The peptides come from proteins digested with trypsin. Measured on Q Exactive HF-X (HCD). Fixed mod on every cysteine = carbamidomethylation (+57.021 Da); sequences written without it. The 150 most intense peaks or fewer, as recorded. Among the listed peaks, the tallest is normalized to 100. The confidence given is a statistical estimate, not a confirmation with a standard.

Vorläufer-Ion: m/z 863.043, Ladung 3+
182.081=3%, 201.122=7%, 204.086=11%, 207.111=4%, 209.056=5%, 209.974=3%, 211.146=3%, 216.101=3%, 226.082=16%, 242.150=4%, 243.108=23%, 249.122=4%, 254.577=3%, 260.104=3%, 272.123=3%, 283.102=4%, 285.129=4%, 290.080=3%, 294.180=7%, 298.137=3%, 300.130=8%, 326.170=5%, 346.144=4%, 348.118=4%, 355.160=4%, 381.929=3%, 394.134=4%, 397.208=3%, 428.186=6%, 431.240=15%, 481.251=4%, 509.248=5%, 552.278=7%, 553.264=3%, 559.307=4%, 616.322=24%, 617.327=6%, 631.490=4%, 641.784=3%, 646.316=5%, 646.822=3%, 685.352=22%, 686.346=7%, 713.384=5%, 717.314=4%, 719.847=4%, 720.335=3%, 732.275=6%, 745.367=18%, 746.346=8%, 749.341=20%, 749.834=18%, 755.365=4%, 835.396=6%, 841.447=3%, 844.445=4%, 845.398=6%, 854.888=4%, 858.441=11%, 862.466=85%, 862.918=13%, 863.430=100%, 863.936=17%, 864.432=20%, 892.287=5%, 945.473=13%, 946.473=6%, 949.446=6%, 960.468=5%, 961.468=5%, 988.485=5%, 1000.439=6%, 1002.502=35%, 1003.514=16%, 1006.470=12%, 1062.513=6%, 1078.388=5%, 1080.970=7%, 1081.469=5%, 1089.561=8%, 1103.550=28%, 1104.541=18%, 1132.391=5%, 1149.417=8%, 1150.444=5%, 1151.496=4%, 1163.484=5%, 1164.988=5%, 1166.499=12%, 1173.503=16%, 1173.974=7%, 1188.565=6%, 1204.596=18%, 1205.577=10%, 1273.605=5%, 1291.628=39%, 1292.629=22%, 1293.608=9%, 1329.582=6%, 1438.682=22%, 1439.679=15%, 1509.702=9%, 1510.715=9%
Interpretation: NQGQCGSCWAFSTTGSLEGQHFK
Estimated probability: 99%
Monoisotopic mass: 2586.1016 Da | Cleavages seen: 19 of 22 | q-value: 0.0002 | Observed mass: 2586.107 Da | Order taken from the database: N1-Q2, G6-S7, F22-K23
Ion assignments:
201.122  internal SL
226.082  b2-NH3+
243.108  b2+
283.102  b3-NH3+
294.180  y2+
300.130  b3+
428.186  b4+
431.240  y3+
552.278  y10++
559.307  y4+
616.322  y5+
617.327  y5+ iso1
646.316  y12++
646.822  y12++ iso1
719.847  y13++
732.275  b7+
745.367  y6+
755.365  y14++
858.441  y7+
892.287  b8+
945.473  y8+
946.473  y8+ iso1
1000.439  y18++
1002.502  y9+
1078.388  b9+
1103.550  y10+
1132.391  b10-NH3+
1149.417  b10+
1204.596  y11+
1273.605  y12-H2O+
1291.628  y12+
1292.629  y12+ iso1
1438.682  y13+
1439.679  y13+ iso1
1509.702  y14+
1510.715  y14+ iso1